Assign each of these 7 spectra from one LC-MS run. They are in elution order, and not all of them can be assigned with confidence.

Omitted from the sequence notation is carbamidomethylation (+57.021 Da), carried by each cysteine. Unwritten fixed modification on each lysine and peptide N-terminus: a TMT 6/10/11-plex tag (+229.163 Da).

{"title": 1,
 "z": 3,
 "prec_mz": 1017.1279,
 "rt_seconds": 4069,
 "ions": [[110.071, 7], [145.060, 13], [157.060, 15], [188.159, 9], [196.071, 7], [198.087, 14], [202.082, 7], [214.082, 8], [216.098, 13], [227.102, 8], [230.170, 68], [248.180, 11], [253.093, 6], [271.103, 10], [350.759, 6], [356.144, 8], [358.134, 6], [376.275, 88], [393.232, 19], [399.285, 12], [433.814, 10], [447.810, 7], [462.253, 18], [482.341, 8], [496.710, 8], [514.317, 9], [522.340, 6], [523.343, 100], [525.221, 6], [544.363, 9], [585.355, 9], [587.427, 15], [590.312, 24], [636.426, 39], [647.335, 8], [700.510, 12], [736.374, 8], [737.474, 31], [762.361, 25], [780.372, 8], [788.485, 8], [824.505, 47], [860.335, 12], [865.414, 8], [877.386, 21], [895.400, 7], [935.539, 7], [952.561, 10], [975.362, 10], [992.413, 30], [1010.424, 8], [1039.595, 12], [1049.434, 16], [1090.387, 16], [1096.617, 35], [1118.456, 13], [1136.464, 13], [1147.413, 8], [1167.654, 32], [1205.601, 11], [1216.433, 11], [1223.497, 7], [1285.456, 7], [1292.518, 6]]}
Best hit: YS(+79.97)QGDDDGSSSSGGSSVAGSQSTLFK
Probability: 99%
Next best: n/a
Precursor error: +0.5 ppm | Cleavages seen: 14 of 25 | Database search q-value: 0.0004 | Organism: Homo sapiens
Peak assignments: 145.060 int. GS, 198.087 int. SQ-H2O, 202.082 int. SGG, 216.098 int. SQ, 230.170 whole tag, 376.275 y1, 393.232 b1, 462.253 b2-H3PO4, 523.343 y2, 590.312 b3-H3PO4, 636.426 y3, 647.335 b4-H3PO4, 737.474 y4, 762.361 b5-H3PO4, 824.505 y5, 860.335 b5, 877.386 b6-H3PO4, 935.539 y6-NH3, 952.561 y6, 975.362 b6, 992.413 b7-H3PO4, 1039.595 y7, 1049.434 b8-H3PO4, 1090.387 b7, 1096.617 y8, 1136.464 b9-H3PO4, 1147.413 b8, 1167.654 y9, 1216.433 b9-H2O, 1223.497 b10-H3PO4

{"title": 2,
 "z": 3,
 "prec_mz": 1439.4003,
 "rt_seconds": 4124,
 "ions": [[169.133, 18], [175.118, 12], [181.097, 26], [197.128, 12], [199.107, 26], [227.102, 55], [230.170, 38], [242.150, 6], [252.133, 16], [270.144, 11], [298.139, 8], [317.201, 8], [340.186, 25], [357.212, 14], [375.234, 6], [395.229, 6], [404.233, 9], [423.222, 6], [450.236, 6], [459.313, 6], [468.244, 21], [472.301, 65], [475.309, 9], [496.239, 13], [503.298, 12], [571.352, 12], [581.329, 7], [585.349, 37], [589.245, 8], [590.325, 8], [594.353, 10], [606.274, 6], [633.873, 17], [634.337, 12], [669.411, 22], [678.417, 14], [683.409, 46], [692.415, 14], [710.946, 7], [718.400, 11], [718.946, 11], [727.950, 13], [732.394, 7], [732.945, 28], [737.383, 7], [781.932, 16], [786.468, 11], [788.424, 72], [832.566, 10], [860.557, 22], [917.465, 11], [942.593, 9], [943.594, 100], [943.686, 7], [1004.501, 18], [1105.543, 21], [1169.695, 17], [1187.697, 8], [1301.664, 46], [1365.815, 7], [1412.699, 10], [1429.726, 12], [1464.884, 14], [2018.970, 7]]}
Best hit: SSVKT(+79.97)PEPVVPTAPELQPSTSTDQPVTSEPTSQVTR
Probability: 99%
Next best: n/a
Precursor error: -2.0 ppm | Cleavages seen: 16 of 35 | Organism: Homo sapiens
Peak assignments: 169.133 int. PV-CO, 175.118 y1, 181.097 int. PT-H2O, 197.128 int. PV, 199.107 int. PT, 227.102 int. PE, 230.170 whole tag, 242.150 int. LQ, 252.133 int. PTA-H2O, 270.144 int. PTA, 298.139 int. APE, 317.201 b1, 340.186 int. PEL, 375.234 y3, 404.233 b2, 423.222 int. PEPV, 450.236 y8-H2O++, 468.244 int. PELQ, 472.301 b5-H3PO4++, 475.309 a3, 496.239 int. PTAPE, 503.298 b3, 585.349 b7-H3PO4++, 589.245 int. PSTSTD, 590.325 y5, 633.873 b8-H3PO4++, 634.337 b7++, 683.409 b9-H3PO4++, 732.394 b9++, 732.945 b10-H3PO4++, 781.932 b10++, 788.424 y7, 832.566 a4, 860.557 b4, 917.465 y8, 943.594 b5-H3PO4, 1004.501 y9, 1105.543 y10, 1169.695 b7-H3PO4, 1301.664 y12, 1365.815 b9-H3PO4, 1412.699 y13-NH3, 1429.726 y13, 1464.884 b10-H3PO4

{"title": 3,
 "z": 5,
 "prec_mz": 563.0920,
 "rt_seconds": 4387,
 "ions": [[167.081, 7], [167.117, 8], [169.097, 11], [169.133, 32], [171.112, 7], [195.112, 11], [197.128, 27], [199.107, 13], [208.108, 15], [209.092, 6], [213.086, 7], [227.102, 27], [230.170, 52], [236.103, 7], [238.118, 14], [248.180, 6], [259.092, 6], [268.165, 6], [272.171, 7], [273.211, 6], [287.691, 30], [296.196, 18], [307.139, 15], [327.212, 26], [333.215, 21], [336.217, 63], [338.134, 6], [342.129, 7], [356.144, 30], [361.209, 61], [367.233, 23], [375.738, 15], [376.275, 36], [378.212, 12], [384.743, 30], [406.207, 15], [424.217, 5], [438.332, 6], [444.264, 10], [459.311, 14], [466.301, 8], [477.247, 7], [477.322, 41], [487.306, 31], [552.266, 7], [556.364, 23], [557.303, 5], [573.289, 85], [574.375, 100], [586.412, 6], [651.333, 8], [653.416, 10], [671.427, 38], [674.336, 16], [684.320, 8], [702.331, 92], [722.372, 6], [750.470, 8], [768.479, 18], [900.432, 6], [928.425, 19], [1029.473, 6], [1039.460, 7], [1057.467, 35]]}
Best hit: MPDEPEEPVVAVSS(+79.97)PAVPPPTK
Probability: 70%
Next best: MPDEPEEPVVAVS(+79.97)SPAVPPPTK [20%]
Organism: Homo sapiens
Peak assignments under the best match: 167.117 int. PP-CO, 169.097 int. PA, 169.133 int. PV-CO, 171.112 int. VA, 195.112 int. PP, 197.128 int. PV, 199.107 int. PT, 209.092 int. EP-H2O, 213.086 int. PD, 227.102 int. EP, 230.170 whole tag, 259.092 int. EE, 268.165 int. PAV, 287.691 y3++, 296.196 int. PVV, 327.212 y4-H2O++, 333.215 a1, 336.217 y4++, 338.134 int. EPE-H2O, 342.129 int. PDE, 356.144 int. EPE, 361.209 b1, 367.233 int. PVVA, 375.738 y5-H2O++, 376.275 y1, 384.743 y5++, 459.311 y2-H2O, 466.301 int. PVVAV, 477.322 y2, 552.266 int. PEEPV, 556.364 y3-H2O, 573.289 b3, 574.375 y3, 651.333 int. PEEPVV, 653.416 y4-H2O, 671.427 y4, 674.336 a4, 684.320 b4-H2O, 702.331 b4, 750.470 y5-H2O, 768.479 y5, 900.432 a6, 928.425 b6, 1029.473 a7, 1039.460 b7-H2O, 1057.467 b7

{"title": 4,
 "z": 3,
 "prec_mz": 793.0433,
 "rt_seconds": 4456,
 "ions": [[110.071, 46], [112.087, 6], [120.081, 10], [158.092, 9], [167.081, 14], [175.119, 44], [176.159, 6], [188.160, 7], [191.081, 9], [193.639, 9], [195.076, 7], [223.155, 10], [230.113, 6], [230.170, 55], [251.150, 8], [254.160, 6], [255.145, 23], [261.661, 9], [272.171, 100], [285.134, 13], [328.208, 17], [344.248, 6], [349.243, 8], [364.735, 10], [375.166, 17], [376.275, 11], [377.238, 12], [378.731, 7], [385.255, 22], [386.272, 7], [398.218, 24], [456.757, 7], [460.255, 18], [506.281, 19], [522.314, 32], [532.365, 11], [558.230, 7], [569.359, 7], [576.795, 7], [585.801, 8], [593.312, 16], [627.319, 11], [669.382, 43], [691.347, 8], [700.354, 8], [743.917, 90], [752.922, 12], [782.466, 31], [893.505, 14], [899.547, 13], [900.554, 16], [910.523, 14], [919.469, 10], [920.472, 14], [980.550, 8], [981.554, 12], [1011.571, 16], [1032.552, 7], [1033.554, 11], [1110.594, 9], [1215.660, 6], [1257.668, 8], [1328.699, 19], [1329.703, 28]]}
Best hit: RLSS(+79.97)TSS(+79.97)EETQLFHIPR
Probability: 45%
Next best: RLSS(+79.97)TS(+79.97)SEETQLFHIPR [35%]; RLS(+79.97)STSS(+79.97)EETQLFHIPR [5%]
Organism: Homo sapiens
Peak assignments under the best match: 110.071 imm. H, 112.087 imm. R-NH3, 120.081 imm. F, 158.092 y1-NH3, 175.119 y1, 193.639 b1++, 223.155 int. HI-CO, 230.113 int. TQ, 230.170 whole tag, 251.150 int. HI, 254.160 y2-H2O, 255.145 y2-NH3, 261.661 y4++, 272.171 y2, 285.134 int. FH, 328.208 b4-H3PO4++, 378.731 b5-H3PO4++, 385.255 y3, 386.272 b1, 398.218 int. LFH, 522.314 y4, 569.359 b3-NH3, 669.382 y5, 782.466 y6, 893.505 y7-NH3, 910.523 y7, 1011.571 y8

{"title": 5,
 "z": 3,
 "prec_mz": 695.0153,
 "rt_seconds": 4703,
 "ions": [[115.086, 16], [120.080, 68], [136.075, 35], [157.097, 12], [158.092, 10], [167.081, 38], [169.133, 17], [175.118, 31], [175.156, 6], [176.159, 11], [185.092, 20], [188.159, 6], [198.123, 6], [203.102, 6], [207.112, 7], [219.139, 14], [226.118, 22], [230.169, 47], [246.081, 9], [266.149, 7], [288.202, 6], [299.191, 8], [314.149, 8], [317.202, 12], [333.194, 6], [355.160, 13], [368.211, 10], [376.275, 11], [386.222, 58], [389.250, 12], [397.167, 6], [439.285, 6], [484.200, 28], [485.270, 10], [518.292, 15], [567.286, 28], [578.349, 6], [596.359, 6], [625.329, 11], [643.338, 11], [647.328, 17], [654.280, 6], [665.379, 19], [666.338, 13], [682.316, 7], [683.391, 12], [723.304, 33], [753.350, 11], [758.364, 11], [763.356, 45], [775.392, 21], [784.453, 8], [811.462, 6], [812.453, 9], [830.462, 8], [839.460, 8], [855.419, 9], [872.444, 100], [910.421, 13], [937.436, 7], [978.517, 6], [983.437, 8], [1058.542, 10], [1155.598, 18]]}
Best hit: SS(+79.97)PLSFPSVPQEETLR
Probability: 90%
Next best: S(+79.97)SPLSFPSVPQEETLR [10%]
Precursor error: +0.2 ppm | Cleavages seen: 11 of 15 | Organism: Homo sapiens
Peak assignments under the best match: 120.080 imm. F, 157.097 int. PS-CO, 158.092 y1-NH3, 167.081 int. PS-H2O, 175.118 y1, 185.092 int. PS, 198.123 int. PQ-CO, 226.118 int. PQ, 230.169 whole tag, 288.202 y2, 317.202 b1, 355.160 int. PQE, 386.222 b2-H3PO4, 389.250 y3, 484.200 b2, 518.292 y4, 596.359 b4-H3PO4, 647.328 y5, 683.391 b5-H3PO4, 758.364 y6-NH3, 763.356 b5-H2O, 775.392 y6, 830.462 b6-H3PO4, 855.419 y7-NH3, 872.444 y7, 910.421 b6-H2O, 1058.542 y9, 1155.598 y10

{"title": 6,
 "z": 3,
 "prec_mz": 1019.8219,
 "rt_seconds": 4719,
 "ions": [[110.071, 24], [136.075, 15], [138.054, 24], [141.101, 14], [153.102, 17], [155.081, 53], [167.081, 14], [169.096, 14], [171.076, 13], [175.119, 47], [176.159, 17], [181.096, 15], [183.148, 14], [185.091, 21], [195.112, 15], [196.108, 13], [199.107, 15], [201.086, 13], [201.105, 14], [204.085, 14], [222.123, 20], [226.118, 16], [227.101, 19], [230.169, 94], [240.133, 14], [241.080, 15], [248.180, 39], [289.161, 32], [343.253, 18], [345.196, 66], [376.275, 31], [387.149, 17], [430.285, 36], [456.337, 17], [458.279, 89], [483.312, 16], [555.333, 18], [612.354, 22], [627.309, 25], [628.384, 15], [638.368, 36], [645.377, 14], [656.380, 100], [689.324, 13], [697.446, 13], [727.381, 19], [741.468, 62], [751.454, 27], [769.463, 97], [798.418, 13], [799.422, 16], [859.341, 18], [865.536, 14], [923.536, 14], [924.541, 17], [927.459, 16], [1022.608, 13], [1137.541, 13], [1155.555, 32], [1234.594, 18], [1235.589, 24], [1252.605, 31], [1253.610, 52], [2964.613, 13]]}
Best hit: DLPTIPGVTS(+79.97)PSSDEPPMEASQSHLR
Probability: 60%
Next best: DLPTIPGVT(+79.97)SPSSDEPPMEASQSHLR [15%]; DLPTIPGVTSPS(+79.97)SDEPPMEASQSHLR [10%]; DLPTIPGVTSPSS(+79.97)DEPPMEASQSHLR [10%]
Organism: Homo sapiens
Peak assignments under the best match: 110.071 imm. H, 155.081 int. PG, 167.081 int. PS-H2O, 175.119 y1, 181.096 int. PT-H2O, 185.091 int. PS, 195.112 int. PP, 199.107 int. PT, 201.086 int. EA, 227.101 int. EP, 230.169 whole tag, 345.196 b1, 387.149 int. PSSD, 430.285 a2, 458.279 b2, 555.333 b3, 628.384 a4, 638.368 b4-H2O, 656.380 b4, 727.381 y6, 741.468 a5, 751.454 b5-H2O, 769.463 b5, 798.418 y7, 923.536 b7, 924.541 b7 iso1, 927.459 y8, 1022.608 b8, 1137.541 y10-H2O, 1155.555 y10, 1234.594 y11-H2O, 1235.589 y11-NH3, 1252.605 y11

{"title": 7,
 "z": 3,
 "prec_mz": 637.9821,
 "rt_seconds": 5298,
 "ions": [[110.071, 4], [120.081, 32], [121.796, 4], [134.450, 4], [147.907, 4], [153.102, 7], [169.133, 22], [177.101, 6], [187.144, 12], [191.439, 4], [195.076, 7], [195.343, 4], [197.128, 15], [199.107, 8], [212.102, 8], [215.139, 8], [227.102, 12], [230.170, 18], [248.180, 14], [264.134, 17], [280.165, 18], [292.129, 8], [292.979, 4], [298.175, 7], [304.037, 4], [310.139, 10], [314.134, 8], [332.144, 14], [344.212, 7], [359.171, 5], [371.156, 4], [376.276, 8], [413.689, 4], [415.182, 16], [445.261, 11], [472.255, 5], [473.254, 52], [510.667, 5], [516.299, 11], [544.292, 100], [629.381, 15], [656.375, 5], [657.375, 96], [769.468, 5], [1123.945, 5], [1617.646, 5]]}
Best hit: NEALPVTLGFQT(+79.97)PES
Probability: 75%
Next best: NEALPVT(+79.97)LGFQTPES [15%]
Organism: Homo sapiens
Peak assignments under the best match: 120.081 imm. F, 169.133 int. PV-CO, 187.144 int. TL-CO, 197.128 int. PV, 199.107 int. PE-CO, 215.139 int. TL, 227.102 int. PE, 230.170 whole tag, 280.165 int. PVT-H2O, 298.175 int. PVT, 314.134 y3-H2O, 332.144 y3, 344.212 b1, 415.182 y4-H3PO4, 445.261 a2, 473.254 b2, 516.299 a3, 544.292 b3, 629.381 a4, 657.375 b4

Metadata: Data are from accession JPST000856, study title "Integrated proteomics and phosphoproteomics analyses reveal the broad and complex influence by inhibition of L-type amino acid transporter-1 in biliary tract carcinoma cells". The sample analysed here came from Homo sapiens. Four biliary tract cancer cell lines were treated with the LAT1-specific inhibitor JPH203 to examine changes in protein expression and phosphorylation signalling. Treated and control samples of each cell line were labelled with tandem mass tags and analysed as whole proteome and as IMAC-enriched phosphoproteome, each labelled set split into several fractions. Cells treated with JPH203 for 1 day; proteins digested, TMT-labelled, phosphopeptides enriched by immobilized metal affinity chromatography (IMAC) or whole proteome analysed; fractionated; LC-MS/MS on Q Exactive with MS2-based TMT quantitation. Recorded for this sample: strain: KKU-213; material: biliary tract cancer cells; extract: IMAC phosphopeptide enrichment. Digest: trypsin. Spectra were acquired on Q Exactive.